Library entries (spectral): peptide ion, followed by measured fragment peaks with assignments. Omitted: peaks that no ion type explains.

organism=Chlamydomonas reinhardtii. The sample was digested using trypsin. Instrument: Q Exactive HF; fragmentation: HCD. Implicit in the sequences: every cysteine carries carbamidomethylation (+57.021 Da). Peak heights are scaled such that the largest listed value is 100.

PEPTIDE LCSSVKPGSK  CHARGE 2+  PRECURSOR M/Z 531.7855
101.11 5 imm(K)
129.10 86 y1-H2O
130.09 22 y1-NH3
133.04 12 imm(C(cam))
147.11 66 y1
234.15 8 y2
242.11 4 int. PGS
246.13 20 a2
274.12 32 b2
291.17 4 y3
370.21 12 y4-H2O
388.22 100 y4
395.23 6 y8^2+
466.24 5 y9-H2O^2+
466.73 5 y9-NH3^2+
475.24 26 y9^2+
498.31 5 y5-H2O
516.32 17 y5
615.39 5 y6
702.41 18 y7
771.43 4 y8-H2O
789.45 54 y8
949.48 11 y9
Confidence: confident

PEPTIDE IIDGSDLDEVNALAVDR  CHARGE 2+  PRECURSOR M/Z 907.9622
112.09 5 imm(R-NH3)
158.09 5 y1-NH3
173.06 6 int. DG
175.12 56 y1
199.18 100 a2
201.12 7 int. ID-CO
227.18 25 b2
229.12 10 int. ID
242.08 6 int. DGS-H2O
260.09 10 int. DGS
286.14 7 int. IDG
290.15 16 y2
342.20 12 b3
373.17 7 int. IDGS
375.11 19 int. DGSD
389.22 14 y3
460.25 31 y4
601.28 7 b6
644.37 11 y6
758.42 29 y7
857.49 20 y8
986.53 21 y9
987.53 23 y9 13C
1101.55 30 y10
1214.64 14 y11
1312.63 9 y12-NH3
1329.67 9 y12
1473.72 6 y14
1588.75 12 y15
Confidence: confident

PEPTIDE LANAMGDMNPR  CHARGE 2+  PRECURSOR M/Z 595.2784
157.13 50 a2
158.09 35 y1-NH3
175.12 100 y1
185.13 48 b2
255.15 32 y2-NH3
272.17 21 y2
299.17 39 b3
517.26 60 y4
689.30 68 y6
820.34 60 y7
891.38 37 y8
Confidence: confident

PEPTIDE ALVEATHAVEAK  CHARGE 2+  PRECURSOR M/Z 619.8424
110.07 11 imm(H)
129.10 48 y1-H2O
130.09 16 y1-NH3
147.11 45 y1
157.13 94 a2
185.13 100 b2
185.16 24 int. LV-CO
200.14 6 y2-H2O
201.12 18 y2-NH3
213.16 23 int. LV
218.15 35 y2
229.12 20 int. VE
284.20 18 b3
300.16 9 int. VEA
310.15 9 int. ATH
329.18 15 y3-H2O
347.19 6 y3
413.72 8 y8^2+
446.26 10 y4
469.24 11 y9-H2O^2+
517.30 16 y5
527.78 19 y10^2+
654.36 15 y6
755.41 17 y7
826.44 22 y8
937.46 8 y9-H2O
955.48 42 y9
1054.55 23 y10
Confidence: confident

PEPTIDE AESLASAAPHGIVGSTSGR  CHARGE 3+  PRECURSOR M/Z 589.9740
102.06 47 imm(E)
110.07 55 imm(H)
173.09 100 a2
175.12 62 y1
201.09 93 b2
270.11 42 b3-H2O
288.12 35 b3
485.76 46 y10^2+
525.28 21 y11-H2O^2+
534.28 26 y11^2+
564.27 39 y6
663.34 31 y7
684.35 32 y15^2+
833.45 74 y9
1067.57 65 y11
Confidence: confident

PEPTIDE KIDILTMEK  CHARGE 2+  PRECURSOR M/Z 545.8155
101.11 7 a1
102.06 6 imm(E)
104.05 8 imm(M)
129.10 100 y1-H2O
130.09 16 y1-NH3
147.11 20 y1
214.19 6 a2
224.18 4 b2-H2O
225.16 4 b2-NH3
242.19 6 b2
258.14 13 y2-H2O
276.15 10 y2
340.19 3 b3-NH3
342.20 9 int. IDI
357.21 5 b3
362.14 3 int. TME
407.20 13 y3
443.25 6 int. DILT
508.24 16 y4
537.30 6 precursor-NH3^2+
603.32 4 y5-H2O
621.33 10 y5
734.41 8 y6
815.47 2 b7
849.44 28 y7
962.53 14 y8
Confidence: confident